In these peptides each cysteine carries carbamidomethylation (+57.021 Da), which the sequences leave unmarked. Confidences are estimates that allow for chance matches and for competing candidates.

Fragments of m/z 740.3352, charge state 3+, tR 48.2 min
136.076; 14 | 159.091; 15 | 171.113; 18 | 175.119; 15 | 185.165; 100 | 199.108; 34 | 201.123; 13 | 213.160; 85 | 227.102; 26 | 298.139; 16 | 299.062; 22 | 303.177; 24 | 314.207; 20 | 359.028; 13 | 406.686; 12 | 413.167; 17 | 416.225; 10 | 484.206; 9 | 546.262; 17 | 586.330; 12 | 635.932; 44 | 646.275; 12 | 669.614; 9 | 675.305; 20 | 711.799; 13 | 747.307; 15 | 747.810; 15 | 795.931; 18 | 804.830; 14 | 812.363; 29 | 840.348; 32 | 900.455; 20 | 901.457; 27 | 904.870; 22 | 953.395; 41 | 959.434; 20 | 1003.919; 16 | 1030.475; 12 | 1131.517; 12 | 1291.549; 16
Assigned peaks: 171.113 is internal-TP-28; 175.119 is y1; 185.165 is a2; 199.108 is internal-TP; 201.123 is internal-VT; 213.160 is b2; 227.102 is internal-PE; 298.139 is internal-PEA; 303.177 is y2; 314.207 is b3; 406.686 is y6^2; 413.167 is internal-PEAD; 484.206 is internal-PEADA; 546.262 is y4; 635.932 is y16^3; 646.275 is y10^2; 669.614 is y17^3; 675.305 is y5; 711.799 is y11^2; 804.830 is y13^2; 812.363 is y6; 840.348 is y14^2; 904.870 is y15^2; 953.395 is y16^2; 959.434 is y7; 1003.919 is y17^2; 1030.475 is y8; 1131.517 is y9; 1291.549 is y10
Putative IDs:
* LVTPEADAMCTAFHENEQR (secure)
PTMs: only the fixed ones | Molecular formula: C92H143N27O33S2 | Monoisotopic mass: 2217.9783 Da | Precursor mass error: +2.5 ppm | Bonds covered: 15 of 18 | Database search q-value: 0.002 | Protein match: Albumin (ALB, P49064) | Position in protein: 139-157 | Specificity: one end was not made by the enzyme | Residues the ladder does not order: L1-V2, D7-A8, N16-E17

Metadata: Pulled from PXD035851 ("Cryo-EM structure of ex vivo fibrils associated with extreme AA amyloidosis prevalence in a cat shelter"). Organism: Felis catus. The sample: strain: domestic short hair; material: kidney; health: AA amyloidosis with renal failure; setting: animal shelter. Proteins were cut into peptides with trypsin. Fragmentation was carried out by HCD, with Q Exactive as the instrument.